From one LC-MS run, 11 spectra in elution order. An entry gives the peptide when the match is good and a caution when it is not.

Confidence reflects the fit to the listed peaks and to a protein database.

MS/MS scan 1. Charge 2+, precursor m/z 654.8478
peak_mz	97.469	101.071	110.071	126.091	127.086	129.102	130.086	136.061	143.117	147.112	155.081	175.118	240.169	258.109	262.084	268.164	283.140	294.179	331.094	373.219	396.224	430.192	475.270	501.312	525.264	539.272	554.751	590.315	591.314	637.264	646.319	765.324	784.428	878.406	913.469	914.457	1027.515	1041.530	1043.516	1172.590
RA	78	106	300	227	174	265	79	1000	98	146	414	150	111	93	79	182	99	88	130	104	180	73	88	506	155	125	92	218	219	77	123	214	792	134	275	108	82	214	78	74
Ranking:
#1 PGIQEPADKPTR, 99%
Modified residues: none
Formula: C56H93N17O19
Theoretical neutral mass: 1307.6834 Da
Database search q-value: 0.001
Protein match: Protein SCAI (Scai, Q8C8N2)
Annotation: 101.071 [immonium Q], 127.086 [a2], 155.081 [b2], 175.118 [y1], 240.169 [a3], 258.109 [int(QE)], 268.164 [b3], 373.219 [y3], 396.224 [b4], 501.312 [y4], 525.264 [b5], 784.428 [y7], 913.469 [y8], 1041.530 [y9]

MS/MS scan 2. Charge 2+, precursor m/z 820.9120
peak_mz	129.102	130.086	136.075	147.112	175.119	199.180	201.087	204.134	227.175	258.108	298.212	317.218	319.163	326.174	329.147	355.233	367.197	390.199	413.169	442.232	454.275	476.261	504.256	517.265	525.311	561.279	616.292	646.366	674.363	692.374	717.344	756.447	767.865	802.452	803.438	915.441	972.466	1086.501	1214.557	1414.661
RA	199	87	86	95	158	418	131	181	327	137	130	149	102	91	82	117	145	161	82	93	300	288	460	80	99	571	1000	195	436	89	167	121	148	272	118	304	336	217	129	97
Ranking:
#1 IIAEGANGPTTPEAD[Carbamidomethyl]K, 75%
#2 other, 25%
Annotation: 129.102 [y1-H2O], 130.086 [y1-NH3], 147.112 [y1], 199.180 [a2], 201.087 [int(AE)], 227.175 [b2], 258.108 [int(AEG)], 298.212 [b3], 319.163 [y2], 329.147 [int(AEGA)], 390.199 [y3], 616.292 [y5], 717.344 [y6], 915.441 [y8], 972.466 [y9], 1086.501 [y10], 1214.557 [y12], 1414.661 [y14]

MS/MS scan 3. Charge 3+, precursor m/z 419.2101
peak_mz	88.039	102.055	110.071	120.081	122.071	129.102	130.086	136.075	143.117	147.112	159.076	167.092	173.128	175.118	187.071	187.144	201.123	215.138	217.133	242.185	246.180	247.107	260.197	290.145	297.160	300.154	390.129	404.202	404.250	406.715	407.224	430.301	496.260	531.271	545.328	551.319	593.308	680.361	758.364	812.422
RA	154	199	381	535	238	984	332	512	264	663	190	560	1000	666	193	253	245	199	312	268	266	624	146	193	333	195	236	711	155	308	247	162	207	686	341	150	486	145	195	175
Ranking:
#1 H[Carbamidomethyl]FRPELEDR, 75%
#2 [Carbamidomethyl]-HFRPELEDR, 15%
Protein match: NADH dehydrogenase [ubiquinone] flavoprotein 1, mitochondrial (Ndufv1, Q91YT0)
Annotation (top candidate): 88.039 [immonium D], 102.055 [immonium E], 110.071 [immonium H], 120.081 [immonium F], 167.092 [a1], 175.118 [y1], 290.145 [y2], 531.271 [y8^2], 758.364 [y6]

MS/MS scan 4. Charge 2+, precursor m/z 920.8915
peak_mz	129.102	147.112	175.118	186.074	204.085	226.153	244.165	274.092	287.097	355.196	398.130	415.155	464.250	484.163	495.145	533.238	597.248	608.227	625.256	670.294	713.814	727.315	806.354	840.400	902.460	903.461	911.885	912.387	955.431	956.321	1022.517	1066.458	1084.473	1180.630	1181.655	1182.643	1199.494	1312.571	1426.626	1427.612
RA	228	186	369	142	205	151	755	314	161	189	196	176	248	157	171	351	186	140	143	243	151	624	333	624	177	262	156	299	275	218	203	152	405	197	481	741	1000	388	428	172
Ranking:
#1 NN[Deamidated]GQNLDEDLGHC[Carbamidomethyl]EPK, 90%
#2 N[Deamidated]NGQNLDEDLGHC[Carbamidomethyl]EPK, 5%
Modified residues: deamidation on N2 and carbamidomethylation on C13
Formula: C73H113N23O31S
Theoretical neutral mass: 1839.7694 Da
Protein match: GrpE protein homolog 1, mitochondrial (Grpel1, Q99LP6)
Annotation (top candidate): 129.102 [y1-H2O], 147.112 [y1], 226.153 [y2-H2O], 244.165 [y2], 287.097 [b3], 355.196 [y3-H2O], 398.130 [b4-NH3], 415.155 [b4], 533.238 [y4], 625.256 [b6-NH3], 670.294 [y5], 713.814 [y12^2], 727.315 [y6], 806.354 [y14^2], 840.400 [y7], 911.885 [precursor-H2O^2], 912.387 [precursor-NH3^2], 955.431 [y8], 1066.458 [y9-H2O], 1084.473 [y9], 1199.494 [y10], 1312.571 [y11], 1426.626 [y12]

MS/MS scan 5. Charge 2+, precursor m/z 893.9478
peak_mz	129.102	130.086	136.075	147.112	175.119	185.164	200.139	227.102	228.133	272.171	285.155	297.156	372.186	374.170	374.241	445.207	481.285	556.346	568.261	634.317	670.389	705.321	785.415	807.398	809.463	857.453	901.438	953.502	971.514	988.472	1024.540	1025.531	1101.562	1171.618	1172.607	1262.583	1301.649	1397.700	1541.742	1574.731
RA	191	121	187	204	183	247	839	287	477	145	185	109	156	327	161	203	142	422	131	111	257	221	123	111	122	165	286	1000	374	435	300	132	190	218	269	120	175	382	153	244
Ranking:
#1 VLGSQ[Deamidated]EALSPVHYEEK, 95%
Modified residues: deamidation on Q5
Formula: C79H123N19O28
Theoretical neutral mass: 1785.8785 Da
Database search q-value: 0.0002
Protein match: Amine oxidase [flavin-containing] A (Maoa, Q64133)
Annotation: 129.102 [y1-H2O], 130.086 [y1-NH3], 136.075 [immonium Y], 147.112 [y1], 185.164 [a2], 568.261 [y4], 705.321 [y5], 901.438 [y7], 988.472 [y8], 1101.562 [y9], 1172.607 [y10], 1301.649 [y11], 1574.731 [y14]

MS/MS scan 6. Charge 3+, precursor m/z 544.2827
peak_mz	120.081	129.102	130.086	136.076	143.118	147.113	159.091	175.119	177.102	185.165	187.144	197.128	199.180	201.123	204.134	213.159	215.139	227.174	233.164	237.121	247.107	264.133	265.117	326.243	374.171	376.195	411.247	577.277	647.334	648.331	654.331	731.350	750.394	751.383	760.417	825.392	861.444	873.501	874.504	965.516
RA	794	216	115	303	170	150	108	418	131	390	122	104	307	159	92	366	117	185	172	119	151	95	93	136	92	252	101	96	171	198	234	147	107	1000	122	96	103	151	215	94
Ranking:
#1 QYVGFATLPN[Deamidated]QVHR, 50%
#2 QYVGFATLPNQ[Deamidated]VHR, 40%
#3 other, 10%
Annotation (top candidate): 120.081 [immonium F], 136.076 [immonium Y], 175.119 [y1], 187.144 [int(TL-CO)], 197.128 [int(TL-H2O)], 215.139 [int(TL)], 264.133 [a2], 374.171 [b3-NH3], 376.195 [y6^2], 411.247 [y3], 577.277 [b5-H2O], 654.331 [y5], 751.383 [y6], 965.516 [y8]

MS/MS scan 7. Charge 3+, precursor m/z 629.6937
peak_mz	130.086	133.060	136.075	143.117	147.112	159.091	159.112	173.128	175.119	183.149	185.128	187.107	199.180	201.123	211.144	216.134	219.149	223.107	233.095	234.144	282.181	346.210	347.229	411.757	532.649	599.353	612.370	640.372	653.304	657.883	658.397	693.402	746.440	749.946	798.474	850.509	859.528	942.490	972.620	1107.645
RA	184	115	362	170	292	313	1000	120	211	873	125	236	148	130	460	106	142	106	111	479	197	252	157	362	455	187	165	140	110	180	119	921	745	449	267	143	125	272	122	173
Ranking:
#1 LPETKGC[Carbamidomethyl]QLIATGTLRK as its M+1 isotope, 80%
#2 other, 20%
Annotation: 130.086 [y1-NH3], 147.112 [y1], 183.149 [a2], 211.144 [b2], 658.397 [y6-NH3], 746.440 [y7], 859.528 [y8], 972.620 [y9]

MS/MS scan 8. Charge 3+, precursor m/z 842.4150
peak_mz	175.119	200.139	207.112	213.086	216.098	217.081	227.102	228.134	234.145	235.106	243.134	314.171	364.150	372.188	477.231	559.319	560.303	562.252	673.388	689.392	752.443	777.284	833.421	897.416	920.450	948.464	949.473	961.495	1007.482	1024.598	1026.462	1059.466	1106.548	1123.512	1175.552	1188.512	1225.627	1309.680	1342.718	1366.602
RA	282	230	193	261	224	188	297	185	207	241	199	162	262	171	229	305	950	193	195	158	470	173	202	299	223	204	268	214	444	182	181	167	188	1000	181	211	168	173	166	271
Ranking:
#1 YAELLVSQGVVN[Deamidated]QPEYEEEISK, 55%
#2 YAELLVSQGVVNQ[Deamidated]PEYEEEISK, 35%
Protein match: 2-oxoglutarate dehydrogenase complex component E1 (Ogdh, Q60597)
Annotation (top candidate): 207.112 [a2], 234.145 [y2], 235.106 [b2], 314.171 [int(AEL)], 364.150 [b3], 372.188 [int(VSQG)], 477.231 [b4], 562.252 [y9^2], 689.392 [b6], 897.416 [y7], 961.495 [b9], 1026.462 [y8], 1123.512 [y9], 1366.602 [y11]

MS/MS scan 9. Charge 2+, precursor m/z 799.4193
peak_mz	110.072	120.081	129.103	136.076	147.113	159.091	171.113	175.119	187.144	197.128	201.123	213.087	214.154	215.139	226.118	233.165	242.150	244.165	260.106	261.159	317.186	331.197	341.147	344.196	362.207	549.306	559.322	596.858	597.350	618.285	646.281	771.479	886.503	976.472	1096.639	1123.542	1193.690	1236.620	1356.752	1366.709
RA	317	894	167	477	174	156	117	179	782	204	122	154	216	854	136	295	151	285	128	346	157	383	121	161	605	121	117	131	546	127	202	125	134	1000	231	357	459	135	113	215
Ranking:
#1 TLFLFPN[Deamidated]QTGFPSK, 55%
#2 TLFLFPNQ[Deamidated]TGFPSK, 30%
#3 other, 15%
Protein match: Brevican core protein (Bcan, Q61361)
Annotation (top candidate): 120.081 [immonium F], 129.103 [y1-H2O], 147.113 [y1], 187.144 [a2], 197.128 [b2-H2O], 213.087 [int(PN[Deamidated])], 215.139 [b2], 233.165 [int(LF-CO)], 261.159 [int(LF)], 331.197 [y3], 341.147 [int(PN[Deamidated]Q)], 344.196 [b3-H2O], 362.207 [b3], 646.281 [int(PN[Deamidated]QTGF)], 976.472 [y9], 1123.542 [y10], 1236.620 [y11]

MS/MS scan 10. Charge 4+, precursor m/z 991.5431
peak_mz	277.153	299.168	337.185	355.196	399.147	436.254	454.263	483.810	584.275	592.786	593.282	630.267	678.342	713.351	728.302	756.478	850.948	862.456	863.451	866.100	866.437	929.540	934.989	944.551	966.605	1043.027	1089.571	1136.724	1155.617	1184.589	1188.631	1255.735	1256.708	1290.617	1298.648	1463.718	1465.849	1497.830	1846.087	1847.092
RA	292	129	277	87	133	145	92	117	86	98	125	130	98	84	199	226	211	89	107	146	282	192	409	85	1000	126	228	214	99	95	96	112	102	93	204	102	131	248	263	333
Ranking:
#1 SAQDDIFTQAVNMAGLPAVSVPVALSNQGLPIGLQLIGR as its M+2 isotope, 60%
#2 other, 40%
Annotation: 355.196 [int(PAVS)], 483.810 [y9^2], 630.267 [b6], 756.478 [y7], 966.605 [y9], 1136.724 [y11], 1290.617 [b12], 1465.849 [y14], 1846.087 [y18], 1847.092 [y18+i]

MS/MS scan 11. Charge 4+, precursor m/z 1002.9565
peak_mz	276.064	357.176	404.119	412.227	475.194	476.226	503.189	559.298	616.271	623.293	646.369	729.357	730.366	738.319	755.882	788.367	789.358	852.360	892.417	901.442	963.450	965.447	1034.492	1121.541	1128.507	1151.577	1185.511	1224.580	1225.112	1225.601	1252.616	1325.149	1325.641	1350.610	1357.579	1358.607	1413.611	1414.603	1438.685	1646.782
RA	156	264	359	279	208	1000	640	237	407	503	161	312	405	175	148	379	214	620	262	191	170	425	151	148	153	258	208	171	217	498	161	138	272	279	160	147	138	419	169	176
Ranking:
#1 DC[Carbamidomethyl]AGVILYAAEC[Carbamidomethyl]ATQVALDGIQC[Carbamidomethyl]LGGN[Deamidated]GYINDFPM[Oxidation]GR as its M+2 isotope, 90%
Modified residues: carbamidomethylation on C2, carbamidomethylation on C12, carbamidomethylation on C23, deamidation on N27 and oxidation on M35
Formula: C170H264N46O58S4
Theoretical neutral mass: 4005.8005 Da
Protein match: Isovaleryl-CoA dehydrogenase, mitochondrial (Ivd, Q9JHI5)
Annotation: 276.064 [b2], 357.176 [int(ALDG)], 404.119 [b4], 412.227 [y4-CH4SO], 475.194 [a5], 476.226 [y4], 503.189 [b5], 559.298 [y5-CH4SO], 616.271 [b6], 623.293 [y5], 729.357 [b7], 730.366 [b7+i], 738.319 [y6], 788.367 [y7-CH4SO], 852.360 [y7], 892.417 [b8], 901.442 [y8-CH4SO], 963.450 [b9], 965.447 [y8], 1034.492 [b10], 1128.507 [y9], 1357.579 [y12], 1414.603 [y13]

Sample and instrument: Sample organism: Mus musculus. Recorded for this sample: genotype: wild type. Protease for the digest: trypsin. The spectra come from Q Exactive Plus, and fragmentation was by HCD.